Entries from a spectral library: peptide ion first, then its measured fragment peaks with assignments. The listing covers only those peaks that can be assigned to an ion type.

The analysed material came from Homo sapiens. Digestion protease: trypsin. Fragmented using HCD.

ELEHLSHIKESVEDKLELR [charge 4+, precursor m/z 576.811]
    102.056/13 a1
    110.072/21 immonium H
    173.128/19 internal LS-CO
    175.120/13 y1
    201.124/16 internal LS
    215.139/38 a2
    243.134/10 b2
    288.203/30 y2
    329.715/10 y5^2
    387.229/20 y6^2
    417.244/23 y3
    530.330/41 y4
    544.803/9 y9^2
    572.309/92 precursor-H2O^4
    572.558/100 precursor-NH3^4
    609.323/18 y10^2
    645.021/16 y16^3
    658.429/9 y5
    673.367/21 y11^2
    688.043/13 y17^3
    693.363/8 b12-NH3^2
    757.387/8 b13-H2O^2
    814.900/9 b14-H2O^2
    828.401/10 b7-H2O
    902.489/8 y7
Probability correct: 99%

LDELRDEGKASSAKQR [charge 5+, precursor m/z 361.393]
    102.055/29 immonium E
    112.087/12 immonium R-NH3
    175.119/53 y1
    201.123/12 a2
    216.140/15 y3^2
    251.658/14 y4^2
    286.152/14 y2-NH3
    295.175/17 y5^2
    303.177/77 y2
    311.514/35 y9^3
    338.689/40 y6^2
    354.527/21 y10^3
    365.203/12 y7-H2O^2
    374.209/82 y7^2
    385.218/14 internal LRD
    431.272/40 y3
    444.904/18 y12^3
    482.599/100 y13^3
    502.309/16 y4
    514.262/27 internal DELR
    525.614/18 y14^3
    589.343/32 y5
    676.373/33 y6
    747.411/25 y7
Probability correct: 99%

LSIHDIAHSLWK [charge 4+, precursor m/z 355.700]
    110.072/91 immonium H
    129.103/16 y1-H2O
    130.087/10 y1-NH3
    147.113/10 y1
    159.092/36 immonium W
    173.129/100 a2
    201.124/20 b2
    253.093/20 internal HD
    320.170/7 internal SIH-H2O
    333.192/12 y2
    335.687/5 y5^2
    338.180/8 internal SIH
    366.178/7 internal IHD
    369.530/19 y9^3
    407.223/4 y10^3
    409.222/4 internal IAHS
    436.236/9 y11^3
    437.213/14 internal HDIA
    453.209/8 internal SIHD
    485.260/6 y8^2
    533.310/13 y4
    544.781/5 y9-H2O^2
    553.791/23 y9^2
    566.294/7 b5
    670.366/5 y5
    741.406/5 y6
    854.482/5 y7
    969.514/4 y8
Probability correct: 99%

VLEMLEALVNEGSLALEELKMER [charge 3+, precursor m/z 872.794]
    102.055/34 immonium E
    104.053/29 immonium M
    157.134/14 internal AL-CO
    175.119/12 y1
    185.128/22 internal AL
    185.165/94 a2
    213.160/100 b2
    215.139/30 internal LE-CO
    243.133/40 internal LE
    261.092/21 internal EM
    314.172/45 internal LEA
    342.203/99 b3
    374.173/36 internal LEM
    435.200/14 y3
    473.244/13 b4
    688.359/14 y12^2
    715.369/26 b6
    786.408/30 b7
    805.423/13 y6
    809.910/42 y14^2
    859.447/46 y15^2
    915.984/46 y16^2
    934.463/33 y7
    951.503/52 y17^2
    1016.029/49 y18^2
    1016.529/69 y18^2 13C
    1047.541/35 y8
    1072.571/40 y19^2
    1118.579/25 y9
    1119.584/34 y9 13C
    1138.068/22 y20^2
    1231.653/22 y10
    1375.731/42 y12
Probability correct: 99%